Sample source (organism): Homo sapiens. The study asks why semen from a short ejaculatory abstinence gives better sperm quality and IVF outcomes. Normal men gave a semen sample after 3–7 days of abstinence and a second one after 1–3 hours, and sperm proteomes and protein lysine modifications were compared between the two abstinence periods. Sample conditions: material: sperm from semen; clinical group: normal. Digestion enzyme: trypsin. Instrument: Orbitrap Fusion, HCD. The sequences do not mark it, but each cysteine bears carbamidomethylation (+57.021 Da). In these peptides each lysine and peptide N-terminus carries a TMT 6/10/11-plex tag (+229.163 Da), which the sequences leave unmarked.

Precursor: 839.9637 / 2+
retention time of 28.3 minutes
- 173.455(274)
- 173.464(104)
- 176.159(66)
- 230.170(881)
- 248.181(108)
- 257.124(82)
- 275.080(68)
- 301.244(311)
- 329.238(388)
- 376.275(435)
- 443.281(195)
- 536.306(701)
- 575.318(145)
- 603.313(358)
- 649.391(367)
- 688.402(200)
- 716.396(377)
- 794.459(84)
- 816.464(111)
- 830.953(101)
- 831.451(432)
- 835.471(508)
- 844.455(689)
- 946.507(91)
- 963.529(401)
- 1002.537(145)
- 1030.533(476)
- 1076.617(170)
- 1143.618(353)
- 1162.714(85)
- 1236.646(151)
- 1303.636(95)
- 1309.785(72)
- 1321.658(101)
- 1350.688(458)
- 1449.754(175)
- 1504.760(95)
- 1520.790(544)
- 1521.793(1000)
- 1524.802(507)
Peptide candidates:
1. VNCIQWICK [99%]
Mods: only the fixed ones; Share of listed intensity explained: 72%; Bond coverage: 8 of 8; Source protein: Elongator complex protein 2 (ELP2, Q6IA86); Position in protein: 61-69; Observed mass: 1677.913 Da
Fragment annotation:
whole tag 230.170
int. NC 275.080
a1+ 301.244
b1+ 329.238
y1+ 376.275
b2+ 443.281
y2+ 536.306
a3+ 575.318
b3+ 603.313
y3+ 649.391
a4+ 688.402
b4+ 716.396
a5+ 816.464
precursor-H2O++ 830.953
precursor-NH3++ 831.451
y4+ 835.471
b5+ 844.455
y5-NH3+ 946.507
y5+ 963.529
a6+ 1002.537
b6+ 1030.533
y6+ 1076.617
b7+ 1143.618
y7+ 1236.646
y8+ 1350.688